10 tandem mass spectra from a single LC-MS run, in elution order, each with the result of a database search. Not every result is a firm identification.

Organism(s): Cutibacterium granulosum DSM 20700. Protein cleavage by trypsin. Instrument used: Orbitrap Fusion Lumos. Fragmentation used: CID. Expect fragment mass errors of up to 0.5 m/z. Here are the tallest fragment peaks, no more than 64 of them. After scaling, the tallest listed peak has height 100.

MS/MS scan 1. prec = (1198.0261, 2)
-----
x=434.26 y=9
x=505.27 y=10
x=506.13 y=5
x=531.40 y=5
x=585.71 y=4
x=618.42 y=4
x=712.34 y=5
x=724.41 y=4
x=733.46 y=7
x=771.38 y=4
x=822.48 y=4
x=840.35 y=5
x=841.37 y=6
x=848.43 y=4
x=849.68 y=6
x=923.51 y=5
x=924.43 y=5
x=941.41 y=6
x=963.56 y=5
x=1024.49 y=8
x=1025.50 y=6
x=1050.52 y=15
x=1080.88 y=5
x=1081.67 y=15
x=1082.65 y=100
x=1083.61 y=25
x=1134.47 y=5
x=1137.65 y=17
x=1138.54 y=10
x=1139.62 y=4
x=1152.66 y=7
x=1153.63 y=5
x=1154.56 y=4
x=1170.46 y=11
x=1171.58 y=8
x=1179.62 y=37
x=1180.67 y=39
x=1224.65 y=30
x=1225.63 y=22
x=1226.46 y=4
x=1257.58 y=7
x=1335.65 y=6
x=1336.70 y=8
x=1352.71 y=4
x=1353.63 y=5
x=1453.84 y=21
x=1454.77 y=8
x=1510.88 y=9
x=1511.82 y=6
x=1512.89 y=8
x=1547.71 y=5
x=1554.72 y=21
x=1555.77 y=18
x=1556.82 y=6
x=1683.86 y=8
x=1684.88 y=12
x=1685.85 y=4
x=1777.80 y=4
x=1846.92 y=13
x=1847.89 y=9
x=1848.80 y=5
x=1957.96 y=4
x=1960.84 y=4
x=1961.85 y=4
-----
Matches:
1. GAAGYQYETTQSSSDDDLATSAR via the M+1 peak, 98%
Mods: none
Formula: C97H148N28O43
Matched intensity: 47%
Order not shown by the fragments: G1-Q6, T20-R23
Peak assignments: 434.26 -> y4; 505.27 -> y5; 531.40 -> b6-NH3; 618.42 -> y6; 733.46 -> y7; 822.48 -> b8-H2O; 840.35 -> b8; 848.43 -> y8; 923.51 -> b9-H2O; 941.41 -> b9; 963.56 -> y9; 1024.49 -> b10-H2O; 1050.52 -> y10; 1137.65 -> y11; 1138.54 -> y11 M+1; 1152.66 -> b11-H2O; 1170.46 -> b11; 1171.58 -> b11 M+1; 1224.65 -> y12; 1225.63 -> y12 M+1; 1257.58 -> b12; 1335.65 -> y13-NH3; 1352.71 -> y13; 1453.84 -> y14; 1454.77 -> y14 M+1; 1554.72 -> y15; 1555.77 -> y15 M+1; 1683.86 -> y16; 1846.92 -> y17; 1847.89 -> y17 M+1; 1957.96 -> y18-NH3; 1960.84 -> b19; 1961.85 -> b19 M+1

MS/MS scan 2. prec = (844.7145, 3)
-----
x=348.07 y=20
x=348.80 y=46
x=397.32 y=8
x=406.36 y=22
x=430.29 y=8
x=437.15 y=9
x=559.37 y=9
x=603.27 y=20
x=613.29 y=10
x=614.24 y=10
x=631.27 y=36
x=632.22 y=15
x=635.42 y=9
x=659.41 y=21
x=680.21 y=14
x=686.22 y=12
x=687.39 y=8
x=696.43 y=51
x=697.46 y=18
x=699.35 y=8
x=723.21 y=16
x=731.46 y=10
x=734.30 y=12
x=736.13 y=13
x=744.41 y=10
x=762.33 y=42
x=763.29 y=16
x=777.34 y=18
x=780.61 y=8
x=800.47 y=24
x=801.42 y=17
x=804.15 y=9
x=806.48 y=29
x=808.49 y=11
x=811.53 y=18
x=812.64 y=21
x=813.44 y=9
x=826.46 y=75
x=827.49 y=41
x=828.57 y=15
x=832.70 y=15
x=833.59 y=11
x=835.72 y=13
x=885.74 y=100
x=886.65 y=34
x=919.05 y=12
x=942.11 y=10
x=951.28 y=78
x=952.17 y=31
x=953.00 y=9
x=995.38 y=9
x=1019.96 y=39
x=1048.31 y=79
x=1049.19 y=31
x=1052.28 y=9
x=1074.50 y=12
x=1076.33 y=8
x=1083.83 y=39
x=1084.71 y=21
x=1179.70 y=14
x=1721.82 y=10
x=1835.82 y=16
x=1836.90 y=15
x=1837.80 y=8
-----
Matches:
1. DSYAGHMGIEYMHIDDHEVRR via the M+1 peak, 99%
Mods: none
Formula: C107H159N33O35S2
Matched intensity: 59%
Order not shown by the fragments: D1-S2, G8-I9, Y11-D15, V19-R21
Peak assignments: 348.07 -> b3-H2O; 348.80 -> y5 2+; 406.36 -> y6 2+; 430.29 -> y3; 437.15 -> b4; 559.37 -> y4; 603.27 -> a6; 631.27 -> b6; 632.22 -> b6 M+1; 680.21 -> y16 3+; 696.43 -> y5; 697.46 -> y5 M+1; 699.35 -> y17 3+; 734.30 -> a7 or b19 3+; 736.13 -> y11 2+; 744.41 -> b7-H2O; 762.33 -> b7; 763.29 -> b7 M+1; 777.34 -> y19 3+; 800.47 -> y12 2+; 811.53 -> y6; 885.74 -> y14 2+; 942.11 -> y15-H2O 2+; 951.28 -> y15 2+; 1019.96 -> y16 2+; 1048.31 -> y17 2+; 1074.50 -> y18-H2O 2+; 1083.83 -> y18 2+; 1835.82 -> b16; 1836.90 -> b16 M+1

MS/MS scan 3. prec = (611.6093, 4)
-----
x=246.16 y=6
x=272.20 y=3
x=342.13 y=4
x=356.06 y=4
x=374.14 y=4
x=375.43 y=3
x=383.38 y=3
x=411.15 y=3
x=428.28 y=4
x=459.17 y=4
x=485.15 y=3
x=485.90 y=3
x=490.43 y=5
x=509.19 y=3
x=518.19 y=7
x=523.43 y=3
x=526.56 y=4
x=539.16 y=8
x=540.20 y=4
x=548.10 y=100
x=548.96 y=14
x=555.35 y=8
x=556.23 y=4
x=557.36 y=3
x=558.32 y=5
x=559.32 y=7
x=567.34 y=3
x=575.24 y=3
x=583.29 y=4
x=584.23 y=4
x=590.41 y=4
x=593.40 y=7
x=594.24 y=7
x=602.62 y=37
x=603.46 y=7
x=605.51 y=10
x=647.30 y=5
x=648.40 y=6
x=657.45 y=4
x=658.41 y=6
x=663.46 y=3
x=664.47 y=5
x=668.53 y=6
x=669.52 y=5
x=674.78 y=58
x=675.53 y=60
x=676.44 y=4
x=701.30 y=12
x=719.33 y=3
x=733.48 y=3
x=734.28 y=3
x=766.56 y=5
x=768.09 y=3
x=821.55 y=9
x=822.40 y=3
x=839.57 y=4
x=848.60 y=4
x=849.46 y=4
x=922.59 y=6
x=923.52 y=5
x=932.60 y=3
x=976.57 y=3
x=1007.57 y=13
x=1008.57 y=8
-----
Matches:
1. AAAKPPLRELGEDPNSKLPIVVK via the M+1 peak, 90%
Mods: none
Formula: C110H188N30O32
Matched intensity: 37%
Order not shown by the fragments: A1-K4, P5-E12, P14-K17, P19-V21, V22-K23
Peak assignments: 246.16 -> y2; 342.13 -> b4; 548.10 -> y10 2+; 555.35 -> y5; 556.23 -> y5 M+1; 605.51 -> y11 2+; 668.53 -> y6; 674.78 -> b13 2+; 701.30 -> y19 3+

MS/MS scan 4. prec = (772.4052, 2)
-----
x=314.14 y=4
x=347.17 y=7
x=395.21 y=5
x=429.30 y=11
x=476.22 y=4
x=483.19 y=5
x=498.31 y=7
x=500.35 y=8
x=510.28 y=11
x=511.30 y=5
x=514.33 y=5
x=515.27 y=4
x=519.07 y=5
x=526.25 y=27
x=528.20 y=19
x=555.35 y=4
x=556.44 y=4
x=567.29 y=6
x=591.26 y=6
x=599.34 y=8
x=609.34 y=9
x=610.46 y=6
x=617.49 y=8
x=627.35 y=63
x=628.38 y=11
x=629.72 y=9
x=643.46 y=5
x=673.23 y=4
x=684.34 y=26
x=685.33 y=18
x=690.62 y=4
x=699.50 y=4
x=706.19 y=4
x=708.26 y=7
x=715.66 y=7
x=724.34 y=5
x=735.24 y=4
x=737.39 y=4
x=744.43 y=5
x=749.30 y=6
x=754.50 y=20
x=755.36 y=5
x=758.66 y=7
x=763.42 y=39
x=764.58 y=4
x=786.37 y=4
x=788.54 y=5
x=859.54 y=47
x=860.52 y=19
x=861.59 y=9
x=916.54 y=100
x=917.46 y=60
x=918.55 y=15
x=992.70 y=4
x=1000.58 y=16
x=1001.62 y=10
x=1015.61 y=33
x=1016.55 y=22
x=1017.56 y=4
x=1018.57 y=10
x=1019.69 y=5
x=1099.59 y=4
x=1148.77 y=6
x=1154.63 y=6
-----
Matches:
1. LAEDVVGPSAQELSK via the M+1 peak, 98%
Mods: none
Formula: C66H111N17O25
Matched intensity: 57%
Order not shown by the fragments: L1-E3, P8-Q11, L13-K15
Peak assignments: 314.14 -> b3; 347.17 -> y3; 429.30 -> b4; 476.22 -> y4; 500.35 -> a5; 510.28 -> b5-H2O; 528.20 -> b5; 599.34 -> a6; 609.34 -> b6-H2O; 627.35 -> b6; 628.38 -> b6 M+1; 684.34 -> b7; 744.43 -> y7-H2O; 859.54 -> y8; 860.52 -> y8 M+1; 916.54 -> y9; 917.46 -> y9 M+1; 1015.61 -> y10; 1016.55 -> y10 M+1

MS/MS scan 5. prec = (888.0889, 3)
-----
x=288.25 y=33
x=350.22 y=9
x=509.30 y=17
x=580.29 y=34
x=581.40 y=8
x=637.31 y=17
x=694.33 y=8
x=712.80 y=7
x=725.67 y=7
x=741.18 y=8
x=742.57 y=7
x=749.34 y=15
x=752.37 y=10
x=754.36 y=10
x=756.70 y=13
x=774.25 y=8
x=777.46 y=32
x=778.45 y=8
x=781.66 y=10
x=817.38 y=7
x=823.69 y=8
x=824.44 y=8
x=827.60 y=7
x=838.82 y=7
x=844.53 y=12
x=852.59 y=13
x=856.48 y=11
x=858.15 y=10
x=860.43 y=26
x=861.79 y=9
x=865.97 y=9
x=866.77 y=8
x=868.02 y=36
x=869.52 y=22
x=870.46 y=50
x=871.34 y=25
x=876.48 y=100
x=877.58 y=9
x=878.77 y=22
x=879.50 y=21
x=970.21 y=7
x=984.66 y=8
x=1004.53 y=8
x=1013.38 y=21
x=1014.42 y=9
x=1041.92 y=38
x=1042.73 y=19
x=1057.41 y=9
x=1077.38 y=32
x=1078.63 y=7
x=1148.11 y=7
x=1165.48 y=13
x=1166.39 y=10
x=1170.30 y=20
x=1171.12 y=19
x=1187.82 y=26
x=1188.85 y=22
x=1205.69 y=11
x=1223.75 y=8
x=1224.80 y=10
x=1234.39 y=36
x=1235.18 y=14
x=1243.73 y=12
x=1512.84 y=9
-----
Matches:
1. GHGAWAGGPC[+57.0215]VDEGSPIHVSTVSDLR via the M+1 peak, 99%
Mods: carbamidomethylation on C10
Formula: C113H173N35O38S
Matched intensity: 48%
Order not shown by the fragments: G1-H2, G3-A4, P9-D12, E13-S15, P16-H18, S20-D24, L25-R26
Peak assignments: 288.25 -> y2; 509.30 -> b5; 580.29 -> b6; 581.40 -> b6 M+1; 637.31 -> b7; 694.33 -> b8; 749.34 -> y14 2+; 777.46 -> y7; 778.45 -> y7 M+1; 876.48 -> y8; 877.58 -> y8 M+1; 984.66 -> y18 2+; 1013.38 -> y19 2+ or y9; 1041.92 -> y20 2+; 1077.38 -> y21 2+; 1165.48 -> b12; 1166.39 -> b12 M+1; 1170.30 -> y22 2+; 1187.82 -> b24 2+; 1205.69 -> y23 2+ or y11-H2O; 1223.75 -> y11; 1234.39 -> y24 2+

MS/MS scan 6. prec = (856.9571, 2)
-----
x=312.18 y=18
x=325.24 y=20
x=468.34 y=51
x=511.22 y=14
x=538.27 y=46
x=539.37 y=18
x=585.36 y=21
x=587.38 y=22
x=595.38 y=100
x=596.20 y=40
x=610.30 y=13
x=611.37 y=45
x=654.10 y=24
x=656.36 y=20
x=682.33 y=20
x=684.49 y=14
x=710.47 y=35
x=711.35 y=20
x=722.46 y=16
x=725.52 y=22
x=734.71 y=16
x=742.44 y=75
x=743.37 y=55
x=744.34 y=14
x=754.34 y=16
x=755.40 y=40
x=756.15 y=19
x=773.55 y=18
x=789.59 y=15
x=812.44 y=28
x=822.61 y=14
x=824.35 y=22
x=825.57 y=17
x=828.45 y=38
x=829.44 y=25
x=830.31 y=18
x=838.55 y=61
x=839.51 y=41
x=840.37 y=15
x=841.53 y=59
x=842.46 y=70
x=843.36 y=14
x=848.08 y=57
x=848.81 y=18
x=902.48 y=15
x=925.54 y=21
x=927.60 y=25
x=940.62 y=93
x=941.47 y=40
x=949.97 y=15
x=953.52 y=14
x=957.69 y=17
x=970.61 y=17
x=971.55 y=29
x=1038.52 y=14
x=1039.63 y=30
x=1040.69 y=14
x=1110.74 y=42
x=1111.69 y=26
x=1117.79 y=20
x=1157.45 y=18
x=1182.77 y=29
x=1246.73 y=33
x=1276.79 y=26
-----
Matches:
1. MIANTAAVVVFGPEHR via the M+1 peak, 95%
Mods: none
Formula: C76H122N22O21S
Matched intensity: 40%
Order not shown by the fragments: M1-I2, A3-A6, P13-E14, H15-R16
Peak assignments: 312.18 -> y2; 538.27 -> y4; 539.37 -> y4 M+1; 585.36 -> b6-NH3; 595.38 -> y5; 596.20 -> y5 M+1; 656.36 -> b7-NH3; 734.71 -> y14 2+; 742.44 -> y6; 755.40 -> b8-NH3; 841.53 -> y7; 940.62 -> y8; 941.47 -> y8 M+1; 953.52 -> b10-NH3; 970.61 -> b10; 1039.63 -> y9; 1040.69 -> y9 M+1; 1110.74 -> y10; 1111.69 -> y10 M+1; 1117.79 -> b11

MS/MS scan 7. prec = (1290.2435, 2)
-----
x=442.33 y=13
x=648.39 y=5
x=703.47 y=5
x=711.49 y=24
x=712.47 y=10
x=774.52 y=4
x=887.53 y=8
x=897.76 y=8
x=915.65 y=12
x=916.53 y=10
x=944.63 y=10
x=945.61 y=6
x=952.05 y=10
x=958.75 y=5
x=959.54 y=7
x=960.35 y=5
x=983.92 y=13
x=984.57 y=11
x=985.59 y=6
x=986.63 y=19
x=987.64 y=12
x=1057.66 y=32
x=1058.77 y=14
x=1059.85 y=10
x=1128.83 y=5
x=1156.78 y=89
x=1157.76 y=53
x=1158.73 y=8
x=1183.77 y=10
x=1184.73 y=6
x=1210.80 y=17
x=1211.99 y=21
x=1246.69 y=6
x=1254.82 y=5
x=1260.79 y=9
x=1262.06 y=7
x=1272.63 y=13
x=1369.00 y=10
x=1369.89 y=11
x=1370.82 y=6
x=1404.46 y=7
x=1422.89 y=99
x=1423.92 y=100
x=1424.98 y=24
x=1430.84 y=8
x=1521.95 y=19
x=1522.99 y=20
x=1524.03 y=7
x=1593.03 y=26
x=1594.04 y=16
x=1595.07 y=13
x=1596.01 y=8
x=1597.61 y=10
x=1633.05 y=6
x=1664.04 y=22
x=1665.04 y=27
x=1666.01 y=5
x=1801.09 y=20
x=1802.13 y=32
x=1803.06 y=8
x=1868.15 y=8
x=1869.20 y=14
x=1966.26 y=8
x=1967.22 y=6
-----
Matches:
1. LVGPIAGGIHAAVPDLLSADVVAPGLR via the M+1 peak, 99%
Mods: none
Formula: C117H196N32O33
Matched intensity: 64%
Order not shown by the fragments: L1-V2, G3-I9, P14-D15, S18-D20, V22-A23, P24-R27
Peak assignments: 442.33 -> y4; 648.39 -> b8-NH3; 711.49 -> y7; 712.47 -> y7 M+1; 915.65 -> b10; 958.75 -> a11; 984.57 -> y10; 985.59 -> y10 M+1; 986.63 -> b11; 987.64 -> b11 M+1; 1057.66 -> b12; 1058.77 -> b12 M+1; 1128.83 -> a13; 1156.78 -> b13; 1157.76 -> b13 M+1; 1183.77 -> y25 2+; 1210.80 -> y12; 1422.89 -> y14; 1423.92 -> y14 M+1; 1521.95 -> y15; 1522.99 -> y15 M+1; 1593.03 -> y16; 1594.04 -> y16 M+1; 1664.04 -> y17; 1801.09 -> y18; 1868.15 -> b20; 1967.22 -> b21

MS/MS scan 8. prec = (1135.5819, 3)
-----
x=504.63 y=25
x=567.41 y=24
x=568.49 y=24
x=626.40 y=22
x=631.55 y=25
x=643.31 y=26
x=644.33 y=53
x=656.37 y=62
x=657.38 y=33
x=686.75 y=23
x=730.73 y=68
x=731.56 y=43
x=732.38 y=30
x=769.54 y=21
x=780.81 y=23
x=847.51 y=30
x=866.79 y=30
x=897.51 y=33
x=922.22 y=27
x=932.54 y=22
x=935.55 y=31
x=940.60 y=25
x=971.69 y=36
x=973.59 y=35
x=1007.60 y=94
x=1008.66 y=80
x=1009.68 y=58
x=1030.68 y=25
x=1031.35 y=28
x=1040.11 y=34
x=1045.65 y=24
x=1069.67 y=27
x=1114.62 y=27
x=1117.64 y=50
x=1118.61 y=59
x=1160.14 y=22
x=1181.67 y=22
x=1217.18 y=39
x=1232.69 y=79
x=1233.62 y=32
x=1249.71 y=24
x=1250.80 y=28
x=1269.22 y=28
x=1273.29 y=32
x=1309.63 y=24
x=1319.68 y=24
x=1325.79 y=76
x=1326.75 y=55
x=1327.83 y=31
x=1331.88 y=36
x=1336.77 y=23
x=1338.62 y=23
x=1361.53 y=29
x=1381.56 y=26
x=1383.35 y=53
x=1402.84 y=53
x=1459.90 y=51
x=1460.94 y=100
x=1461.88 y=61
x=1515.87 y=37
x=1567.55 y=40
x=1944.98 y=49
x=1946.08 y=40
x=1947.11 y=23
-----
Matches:
1. IVDQ[+0.9840]QFELGDQVC[+57.0215]AAGLVPILEPEVDIHAAR via the M+1 peak, 30%
2. IVDQQ[+0.9840]FELGDQVC[+57.0215]AAGLVPILEPEVDIHAAR via the M+1 peak, 25%
3. IVDQQFELGDQVC[+57.0215]AAGLVPILEPEVDIHAAR via the M+2 peak, 15%
4. IVDQQFELGDQ[+0.9840]VC[+57.0215]AAGLVPILEPEVDIHAAR via the M+1 peak, 15%
Peak assignments under the best match: 504.63 -> y9 2+; 567.41 -> y5; 730.73 -> y13 2+; 866.79 -> b16 2+; 940.60 -> y26 3+; 1007.60 -> y9; 1031.35 -> b9; 1249.71 -> y11; 1336.77 -> y25 2+; 1361.53 -> b25 2+; 1459.90 -> y13; 1944.98 -> b18; 1946.08 -> b18 M+1

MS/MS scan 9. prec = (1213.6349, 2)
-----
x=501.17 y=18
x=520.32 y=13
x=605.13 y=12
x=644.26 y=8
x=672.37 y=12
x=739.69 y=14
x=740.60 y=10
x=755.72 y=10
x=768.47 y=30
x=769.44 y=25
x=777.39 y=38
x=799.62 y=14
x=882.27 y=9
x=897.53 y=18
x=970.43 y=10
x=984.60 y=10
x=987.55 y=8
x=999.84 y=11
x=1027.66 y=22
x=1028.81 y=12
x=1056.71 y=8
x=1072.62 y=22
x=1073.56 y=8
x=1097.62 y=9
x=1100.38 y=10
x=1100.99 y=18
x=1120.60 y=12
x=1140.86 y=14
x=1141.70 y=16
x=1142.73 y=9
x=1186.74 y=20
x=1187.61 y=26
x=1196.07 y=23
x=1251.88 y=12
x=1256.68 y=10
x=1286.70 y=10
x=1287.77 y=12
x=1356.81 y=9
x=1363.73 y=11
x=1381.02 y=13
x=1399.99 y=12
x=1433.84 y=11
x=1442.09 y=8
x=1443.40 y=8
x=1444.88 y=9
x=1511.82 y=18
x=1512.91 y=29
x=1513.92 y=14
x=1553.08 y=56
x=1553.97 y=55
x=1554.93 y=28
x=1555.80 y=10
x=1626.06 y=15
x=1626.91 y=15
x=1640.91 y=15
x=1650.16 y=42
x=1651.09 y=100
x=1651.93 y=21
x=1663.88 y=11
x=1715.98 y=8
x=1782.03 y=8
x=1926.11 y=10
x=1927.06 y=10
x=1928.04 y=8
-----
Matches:
1. GLEMVDGVILLVDSSEGPLPQ[+0.9840]TR, 60%
Peak assignments: 1027.66 -> b10; 1028.81 -> b10 M+1; 1072.62 -> y10; 1073.56 -> y10 M+1; 1140.86 -> b11; 1187.61 -> y11; 1286.70 -> y12; 1512.91 -> y14; 1513.92 -> y14 M+1; 1626.06 -> y15; 1626.91 -> y15 M+1; 1782.03 -> y17

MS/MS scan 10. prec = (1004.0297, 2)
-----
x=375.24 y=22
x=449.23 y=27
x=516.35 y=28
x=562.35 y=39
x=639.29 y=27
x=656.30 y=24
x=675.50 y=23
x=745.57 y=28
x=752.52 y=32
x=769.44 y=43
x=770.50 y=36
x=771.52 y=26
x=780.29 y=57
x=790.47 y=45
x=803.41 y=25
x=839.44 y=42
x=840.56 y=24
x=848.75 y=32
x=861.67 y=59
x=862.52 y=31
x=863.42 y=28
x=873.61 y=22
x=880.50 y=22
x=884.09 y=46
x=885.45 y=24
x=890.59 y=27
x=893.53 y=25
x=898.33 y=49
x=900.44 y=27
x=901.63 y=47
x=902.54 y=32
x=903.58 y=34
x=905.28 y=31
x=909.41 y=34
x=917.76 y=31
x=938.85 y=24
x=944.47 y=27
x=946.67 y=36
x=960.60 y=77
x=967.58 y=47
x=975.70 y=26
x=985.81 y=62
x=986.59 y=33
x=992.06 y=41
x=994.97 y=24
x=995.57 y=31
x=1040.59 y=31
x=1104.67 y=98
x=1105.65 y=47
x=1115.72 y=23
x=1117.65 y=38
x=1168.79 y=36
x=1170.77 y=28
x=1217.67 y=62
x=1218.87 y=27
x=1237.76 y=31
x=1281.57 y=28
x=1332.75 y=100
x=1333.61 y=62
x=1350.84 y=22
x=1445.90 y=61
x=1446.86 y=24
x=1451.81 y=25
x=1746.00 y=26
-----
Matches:
1. N[+0.9840]GIYIIDLHQSLTYIDK, 98%
Mods: deamidation on N1
Formula: C92H143N21O29
Matched intensity: 51%
Order not shown by the fragments: G2-I3, T13-Y14, D16-K17
Peak assignments: 375.24 -> y3; 449.23 -> b4; 562.35 -> b5; 639.29 -> y5; 675.50 -> b6; 752.52 -> y6; 780.29 -> y13 2+; 790.47 -> b7; 839.44 -> y7; 840.56 -> y7 M+1; 861.67 -> y14 2+; 873.61 -> b15 2+; 885.45 -> b8-H2O; 903.58 -> b8; 946.67 -> y16 2+; 967.58 -> y8; 994.97 -> prec-H2O 2+; 1040.59 -> b9; 1104.67 -> y9; 1105.65 -> y9 M+1; 1168.79 -> b10; 1217.67 -> y10; 1218.87 -> y10 M+1; 1332.75 -> y11; 1333.61 -> y11 M+1; 1350.84 -> b12-H2O; 1445.90 -> y12; 1446.86 -> y12 M+1; 1451.81 -> b13-H2O; 1746.00 -> b15